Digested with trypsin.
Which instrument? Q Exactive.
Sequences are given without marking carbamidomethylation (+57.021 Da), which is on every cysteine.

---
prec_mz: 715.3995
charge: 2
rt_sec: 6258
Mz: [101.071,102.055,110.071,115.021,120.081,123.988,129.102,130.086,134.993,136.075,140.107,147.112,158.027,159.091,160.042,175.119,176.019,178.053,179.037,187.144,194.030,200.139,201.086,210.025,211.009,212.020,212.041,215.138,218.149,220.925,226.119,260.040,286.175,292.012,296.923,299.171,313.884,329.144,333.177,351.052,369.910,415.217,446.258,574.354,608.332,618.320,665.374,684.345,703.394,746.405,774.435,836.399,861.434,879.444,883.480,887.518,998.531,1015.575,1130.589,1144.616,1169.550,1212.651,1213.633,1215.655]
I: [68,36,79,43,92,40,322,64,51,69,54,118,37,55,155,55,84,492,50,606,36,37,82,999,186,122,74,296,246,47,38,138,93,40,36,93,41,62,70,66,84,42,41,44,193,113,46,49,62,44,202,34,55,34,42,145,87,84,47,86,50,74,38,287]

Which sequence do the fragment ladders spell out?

Neutral precursor mass: 1428.784 Da, from m/z 715.3995 at charge 2+.

Stepping through the y ions from the C-terminus, beginning from water plus a proton (19.018):
y1 147.112: +128.094 = K
y2 218.149: +71.037 = A
y3 333.177: +115.028 = a gap consistent with D
y4 446.258: +113.081 = L/I
y5 574.354: +128.096 = K
y6 703.394: +129.040 = E
y7 774.435: +71.041 = A
y8 887.518: +113.083 = L/I
y9 1015.575: +128.057 = Q
y10 1144.616: +129.041 = E
y11 1215.655: +71.039 = A
Going from the last y ion to the whole peptide (MH+): 214.14 = a gap (could be L/I + T, in either order)

b fragments, read from the N-terminus, starting with one proton (1.007):
b2 215.138: +214.131 = a gap (could be L/I + T, in either order)
b3 286.175: +71.037 = A
b4 415.217: +129.042 = E
b 1212.651: +797.434 = a gap, not read here
Step from the final b ion to the whole peptide (MH+ - H2O): 199.13 = a gap (could be A + K, in either order)

Together the steps give (214.131 Da)AEQLAEKL(115.028 Da)AK, with each open stretch written as its mass. L stands for leucine or isoleucine, which have the same mass.

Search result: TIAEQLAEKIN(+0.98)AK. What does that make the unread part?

214.131 = TI (calculated 214.132)
115.028 = N(+0.98) (calculated 115.027)
Calculated mass 1428.782 Da; observed 1428.784 Da.

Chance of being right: 0.99
Marked peaks: 101.071 immonium Q | 102.055 immonium E | 129.102 y(1)-H2O | 130.086 y(1)-NH3 | 147.112 y(1) | 187.144 a(2) | 200.139 y(2)-H2O | 215.138 b(2) | 218.149 y(2) | 286.175 b(3) | 329.144 internal-AEQ | 333.177 y(3) | 415.217 b(4) | 446.258 y(4) | 574.354 y(5) | 608.332 y(11)^2 | 703.394 y(6) | 774.435 y(7) | 887.518 y(8) | 1015.575 y(9) | 1144.616 y(10) | 1212.651 b(11) | 1215.655 y(11)